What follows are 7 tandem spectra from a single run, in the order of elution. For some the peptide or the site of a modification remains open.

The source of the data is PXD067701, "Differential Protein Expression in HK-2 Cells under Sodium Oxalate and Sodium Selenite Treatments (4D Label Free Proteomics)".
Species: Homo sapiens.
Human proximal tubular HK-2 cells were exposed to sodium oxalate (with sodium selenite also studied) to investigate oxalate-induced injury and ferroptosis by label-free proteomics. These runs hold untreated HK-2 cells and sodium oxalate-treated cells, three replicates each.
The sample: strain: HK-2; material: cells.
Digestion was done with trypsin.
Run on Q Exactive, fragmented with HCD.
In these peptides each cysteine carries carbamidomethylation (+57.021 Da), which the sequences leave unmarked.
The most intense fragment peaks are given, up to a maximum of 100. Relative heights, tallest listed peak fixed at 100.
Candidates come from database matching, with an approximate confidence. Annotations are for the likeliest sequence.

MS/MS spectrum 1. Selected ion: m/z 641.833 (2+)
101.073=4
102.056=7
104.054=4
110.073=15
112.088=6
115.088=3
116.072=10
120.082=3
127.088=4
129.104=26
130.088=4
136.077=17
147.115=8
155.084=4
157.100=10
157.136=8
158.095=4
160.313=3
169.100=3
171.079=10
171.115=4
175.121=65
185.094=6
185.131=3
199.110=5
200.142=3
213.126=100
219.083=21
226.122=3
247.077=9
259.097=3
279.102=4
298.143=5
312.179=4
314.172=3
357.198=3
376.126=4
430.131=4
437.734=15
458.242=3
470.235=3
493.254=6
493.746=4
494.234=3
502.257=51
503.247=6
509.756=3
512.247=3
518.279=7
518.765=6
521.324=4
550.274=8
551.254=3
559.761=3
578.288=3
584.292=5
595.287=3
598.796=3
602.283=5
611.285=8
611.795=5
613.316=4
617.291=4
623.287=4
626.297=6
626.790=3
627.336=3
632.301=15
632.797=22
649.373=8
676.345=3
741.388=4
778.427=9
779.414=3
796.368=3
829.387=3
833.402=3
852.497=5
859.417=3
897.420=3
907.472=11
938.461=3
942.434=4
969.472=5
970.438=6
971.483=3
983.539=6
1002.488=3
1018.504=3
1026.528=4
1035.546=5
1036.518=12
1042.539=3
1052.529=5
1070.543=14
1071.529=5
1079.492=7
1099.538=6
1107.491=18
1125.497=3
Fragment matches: none
Best candidate: unassigned
Neutral mass: 1281.651 Da

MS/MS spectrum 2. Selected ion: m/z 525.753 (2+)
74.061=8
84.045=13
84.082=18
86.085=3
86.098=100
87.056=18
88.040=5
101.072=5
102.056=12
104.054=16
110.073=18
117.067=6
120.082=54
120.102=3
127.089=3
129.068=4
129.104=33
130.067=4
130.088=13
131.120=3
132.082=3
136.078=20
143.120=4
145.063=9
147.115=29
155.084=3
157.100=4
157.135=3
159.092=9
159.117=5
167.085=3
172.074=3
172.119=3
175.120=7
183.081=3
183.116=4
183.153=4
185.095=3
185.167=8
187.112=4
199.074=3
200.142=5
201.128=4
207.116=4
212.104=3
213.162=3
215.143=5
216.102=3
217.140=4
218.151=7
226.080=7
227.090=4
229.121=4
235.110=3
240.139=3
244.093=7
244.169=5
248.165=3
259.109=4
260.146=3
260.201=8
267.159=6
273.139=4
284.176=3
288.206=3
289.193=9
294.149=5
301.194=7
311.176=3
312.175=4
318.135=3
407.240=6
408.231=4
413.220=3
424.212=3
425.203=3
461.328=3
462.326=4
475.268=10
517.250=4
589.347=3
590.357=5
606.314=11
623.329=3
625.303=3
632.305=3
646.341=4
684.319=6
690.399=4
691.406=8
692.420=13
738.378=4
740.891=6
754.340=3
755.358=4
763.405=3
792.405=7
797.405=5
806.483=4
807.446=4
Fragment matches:
m/z 84.082: K-NH3 immonium
m/z 87.056: N immonium
m/z 104.054: M immonium
m/z 117.067: a2
m/z 129.104: y1-H2O
m/z 130.088: y1-NH3
m/z 145.063: b2
m/z 147.115: y1
m/z 159.092: W immonium
m/z 200.142: y2-H2O
m/z 201.128: y2-NH3
m/z 218.151: y2
m/z 259.109: b3
m/z 289.193: y3
m/z 475.268: y4
m/z 606.314: y5
m/z 792.405: y6
Best candidate: SGNWMWAAK
Estimated confidence: 85%
Other possibilities: other - 15%
Molecular formula: C48H67N13O12S | Explained intensity: 28% | Bonds covered: 7 of 8 | Neutral mass: 1049.491 Da

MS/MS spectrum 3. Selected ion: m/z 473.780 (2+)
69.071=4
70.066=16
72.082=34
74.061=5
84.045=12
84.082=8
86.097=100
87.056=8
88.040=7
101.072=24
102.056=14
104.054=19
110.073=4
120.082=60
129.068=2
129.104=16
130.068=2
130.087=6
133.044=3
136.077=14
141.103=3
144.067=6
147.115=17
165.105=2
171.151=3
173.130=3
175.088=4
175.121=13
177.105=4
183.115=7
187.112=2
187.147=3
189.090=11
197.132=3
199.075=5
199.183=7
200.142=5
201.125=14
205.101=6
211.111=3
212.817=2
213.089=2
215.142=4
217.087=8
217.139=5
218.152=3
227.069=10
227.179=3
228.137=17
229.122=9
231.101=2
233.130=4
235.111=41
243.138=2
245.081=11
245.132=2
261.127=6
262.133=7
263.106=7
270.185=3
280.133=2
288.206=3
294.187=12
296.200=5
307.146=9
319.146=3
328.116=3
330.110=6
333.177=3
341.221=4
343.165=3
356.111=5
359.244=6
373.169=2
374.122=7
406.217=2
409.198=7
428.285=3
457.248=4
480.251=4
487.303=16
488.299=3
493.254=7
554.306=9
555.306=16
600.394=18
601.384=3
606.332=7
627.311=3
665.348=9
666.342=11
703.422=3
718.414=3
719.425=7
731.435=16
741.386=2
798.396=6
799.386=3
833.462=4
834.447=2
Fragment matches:
m/z 72.082: V immonium
m/z 84.082: K-NH3 immonium
m/z 86.097: L/I immonium
m/z 87.056: N immonium
m/z 129.104: y1-H2O
m/z 130.087: y1-NH3
m/z 133.044: C(cam) immonium
m/z 147.115: y1
m/z 200.142: a2
m/z 211.111: b2-NH3
m/z 228.137: b2
m/z 307.146: y2
m/z 341.221: b3
m/z 406.217: y3
m/z 493.254: y4
m/z 606.332: y5
m/z 719.425: y6
m/z 833.462: y7
Best candidate: INILSVCK
Estimated confidence: 95%
Molecular formula: C41H75N11O12S | Explained intensity: 30% | Bonds covered: 7 of 7 | Neutral mass: 945.545 Da

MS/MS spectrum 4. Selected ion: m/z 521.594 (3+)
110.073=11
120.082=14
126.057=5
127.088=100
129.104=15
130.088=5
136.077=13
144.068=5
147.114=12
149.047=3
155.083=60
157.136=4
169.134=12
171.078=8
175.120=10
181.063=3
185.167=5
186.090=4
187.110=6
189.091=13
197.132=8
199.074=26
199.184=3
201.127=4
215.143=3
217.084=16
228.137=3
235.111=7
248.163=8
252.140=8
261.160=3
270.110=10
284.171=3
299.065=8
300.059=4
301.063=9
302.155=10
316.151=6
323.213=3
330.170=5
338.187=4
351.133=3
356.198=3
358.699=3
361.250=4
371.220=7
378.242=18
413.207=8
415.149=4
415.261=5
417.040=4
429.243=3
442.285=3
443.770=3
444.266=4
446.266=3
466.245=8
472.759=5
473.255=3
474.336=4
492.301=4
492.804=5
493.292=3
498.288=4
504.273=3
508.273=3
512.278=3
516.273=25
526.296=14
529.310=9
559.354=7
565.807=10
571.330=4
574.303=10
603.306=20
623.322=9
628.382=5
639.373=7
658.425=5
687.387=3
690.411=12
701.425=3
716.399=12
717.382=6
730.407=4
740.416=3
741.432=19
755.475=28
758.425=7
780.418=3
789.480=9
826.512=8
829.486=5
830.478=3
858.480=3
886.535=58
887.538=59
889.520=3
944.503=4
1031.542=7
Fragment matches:
m/z 110.073: H immonium
m/z 136.077: Y immonium
m/z 175.120: y1
m/z 189.091: a2
m/z 199.074: b2-H2O
m/z 217.084: b2
m/z 302.155: y4^2
m/z 316.151: int(TDV)
m/z 338.187: y2
m/z 358.699: y5^2
m/z 415.149: b4-H2O
m/z 466.245: y3
m/z 472.759: y7^2
m/z 492.301: int(LLHQ)
m/z 516.273: y8^2
m/z 565.807: y9^2
m/z 603.306: y4
m/z 623.322: y10^2
m/z 716.399: y5
m/z 944.503: y7
m/z 1031.542: y8
Best candidate: ESTDVSDLLHQYR
Estimated confidence: 99%
Molecular formula: C66H103N19O25 | Explained intensity: 23% | Bonds covered: 10 of 12 | Neutral mass: 1561.760 Da

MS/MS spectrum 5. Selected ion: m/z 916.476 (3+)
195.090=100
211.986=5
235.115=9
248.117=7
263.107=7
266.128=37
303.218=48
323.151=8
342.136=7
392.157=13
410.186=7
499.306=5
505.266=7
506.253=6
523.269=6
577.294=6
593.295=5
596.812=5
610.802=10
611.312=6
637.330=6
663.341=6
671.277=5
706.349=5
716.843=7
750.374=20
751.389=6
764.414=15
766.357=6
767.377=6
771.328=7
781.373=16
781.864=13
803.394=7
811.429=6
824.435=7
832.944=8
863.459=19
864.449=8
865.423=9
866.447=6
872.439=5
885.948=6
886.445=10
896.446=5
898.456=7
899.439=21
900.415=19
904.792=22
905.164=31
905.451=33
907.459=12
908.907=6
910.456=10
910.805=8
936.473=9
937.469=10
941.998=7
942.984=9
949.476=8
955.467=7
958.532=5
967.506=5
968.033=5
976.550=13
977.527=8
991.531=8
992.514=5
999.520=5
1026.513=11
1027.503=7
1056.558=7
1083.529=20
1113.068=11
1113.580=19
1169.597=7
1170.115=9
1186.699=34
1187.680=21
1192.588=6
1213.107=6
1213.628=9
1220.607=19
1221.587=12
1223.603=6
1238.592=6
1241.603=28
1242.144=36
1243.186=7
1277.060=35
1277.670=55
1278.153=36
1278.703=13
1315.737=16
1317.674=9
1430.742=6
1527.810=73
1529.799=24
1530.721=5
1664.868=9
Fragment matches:
m/z 195.090: b2
m/z 248.117: b3-H2O
m/z 266.128: b3
m/z 303.218: y2
m/z 323.151: b4
m/z 342.136: int(PDE)
m/z 410.186: b5
m/z 505.266: y4
m/z 523.269: b6
m/z 610.802: b12^2
m/z 663.341: y6
m/z 716.843: b14^2
m/z 750.374: y7
m/z 764.414: y14^2
m/z 766.357: b8
m/z 781.373: b15^2
m/z 824.435: y15-NH3^2
m/z 832.944: y15^2
m/z 863.459: y8
m/z 865.423: b9
m/z 886.445: b17^2
m/z 910.456: precursor-H2O^3
m/z 910.805: precursor-NH3^3
m/z 936.473: b10
m/z 937.469: b10 13C
m/z 941.998: y17^2
m/z 942.984: b18^2
m/z 958.532: y9-H2O
m/z 976.550: y9
m/z 991.531: y18^2
m/z 999.520: b19^2
m/z 1083.529: b11
m/z 1113.068: y20^2
m/z 1169.597: y21^2
m/z 1186.699: y11
m/z 1213.107: y22^2
m/z 1220.607: b12
m/z 1278.153: b25-H2O^2
m/z 1315.737: y12
m/z 1317.674: b13
m/z 1430.742: y13
m/z 1527.810: y14
m/z 1664.868: y15
Best candidate: GHAGSINEVAFHPDEPIIISASSDKR
Estimated confidence: 99%
Molecular formula: C119H187N35O40 | Explained intensity: 51% | Bonds covered: 19 of 25 | Neutral mass: 2746.406 Da

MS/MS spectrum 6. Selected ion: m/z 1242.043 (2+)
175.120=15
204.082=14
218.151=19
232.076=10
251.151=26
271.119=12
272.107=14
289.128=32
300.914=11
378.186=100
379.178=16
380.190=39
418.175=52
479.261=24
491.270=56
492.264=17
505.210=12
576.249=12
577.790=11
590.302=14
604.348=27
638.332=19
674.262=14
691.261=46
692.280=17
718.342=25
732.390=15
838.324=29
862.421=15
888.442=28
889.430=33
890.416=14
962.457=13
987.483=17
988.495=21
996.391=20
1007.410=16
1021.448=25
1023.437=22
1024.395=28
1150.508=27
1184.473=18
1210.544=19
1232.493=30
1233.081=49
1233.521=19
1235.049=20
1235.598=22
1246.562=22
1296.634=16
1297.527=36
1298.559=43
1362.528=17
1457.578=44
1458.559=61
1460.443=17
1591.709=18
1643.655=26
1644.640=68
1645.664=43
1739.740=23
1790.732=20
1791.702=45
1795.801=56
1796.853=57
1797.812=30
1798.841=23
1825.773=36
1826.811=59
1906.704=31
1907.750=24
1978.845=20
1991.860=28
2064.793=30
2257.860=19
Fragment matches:
m/z 218.151: y2
m/z 271.119: b2-H2O
m/z 272.107: b2-NH3
m/z 289.128: b2
m/z 378.186: y3
m/z 418.175: b3
m/z 491.270: y4
m/z 505.210: b4
m/z 576.249: b5
m/z 604.348: y5
m/z 691.261: b6
m/z 838.324: b7
m/z 1007.410: b8-NH3
m/z 1023.437: y16-H2O^2
m/z 1150.508: y9
m/z 1184.473: b9
m/z 1232.493: precursor-NH3^2
Best candidate: CKESADFWCFECEQLLCAK selected as M+2
Estimated confidence: 98%
Molecular formula: C106H157N27O34S4 | Explained intensity: 25% | Bonds covered: 12 of 18 | Neutral mass: 2482.071 Da (M+2 peak)

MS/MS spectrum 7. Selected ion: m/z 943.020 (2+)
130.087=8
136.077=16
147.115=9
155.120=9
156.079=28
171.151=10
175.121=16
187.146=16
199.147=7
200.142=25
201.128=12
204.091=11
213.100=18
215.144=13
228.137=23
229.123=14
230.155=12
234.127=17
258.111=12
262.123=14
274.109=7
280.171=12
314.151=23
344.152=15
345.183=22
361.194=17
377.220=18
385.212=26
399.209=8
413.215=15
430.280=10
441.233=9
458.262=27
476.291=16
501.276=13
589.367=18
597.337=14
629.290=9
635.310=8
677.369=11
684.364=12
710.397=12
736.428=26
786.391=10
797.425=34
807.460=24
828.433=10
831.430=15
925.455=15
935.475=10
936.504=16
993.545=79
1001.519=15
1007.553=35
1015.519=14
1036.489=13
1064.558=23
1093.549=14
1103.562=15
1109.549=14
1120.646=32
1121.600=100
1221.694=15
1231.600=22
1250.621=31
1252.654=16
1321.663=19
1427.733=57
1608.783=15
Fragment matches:
m/z 156.079: y1
m/z 213.100: y2
m/z 314.151: y3
m/z 345.183: b3
m/z 413.215: y4
m/z 441.233: b4-NH3
m/z 458.262: b4
m/z 501.276: y10^2
m/z 597.337: y6
m/z 684.364: y7
m/z 828.433: y16^2
m/z 831.430: y8
m/z 1427.733: y14
Best candidate: TKDLPVTEAVFSALVTGH
Estimated confidence: 99%
Molecular formula: C85H137N21O27 | Explained intensity: 20% | Bonds covered: 11 of 17 | Neutral mass: 1884.025 Da